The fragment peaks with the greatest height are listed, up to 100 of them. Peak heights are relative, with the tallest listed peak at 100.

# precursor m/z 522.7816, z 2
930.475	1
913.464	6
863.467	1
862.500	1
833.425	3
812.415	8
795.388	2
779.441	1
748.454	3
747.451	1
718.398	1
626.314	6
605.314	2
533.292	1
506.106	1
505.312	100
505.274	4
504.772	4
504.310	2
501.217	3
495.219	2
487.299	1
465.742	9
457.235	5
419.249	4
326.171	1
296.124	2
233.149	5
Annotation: 233.149 is y2, 419.249 is y4, 533.292 is y5, 626.314 is b6, 812.415 is b8, 913.464 is b9, 795.388 is b8-NH3
What it could be:
#1 LPETANSVTL (90%)
PTMs: none
Monoisotopic mass: 1043.5499 Da
Explained intensity: 18%
Bonds covered: 4 of 9
Order not fixed by the main ion series: L1-A5, S7-V8

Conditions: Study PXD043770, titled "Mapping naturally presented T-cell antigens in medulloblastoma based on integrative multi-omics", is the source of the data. Source species: Homo sapiens. Sample conditions: material: brain tumor tissue; clinical group: medulloblastoma; extract: HLA class I immunoprecipitation (W6/32). Protease treatment was omitted before the peptides were measured. Instrument and fragmentation method: Orbitrap Fusion Lumos, CID.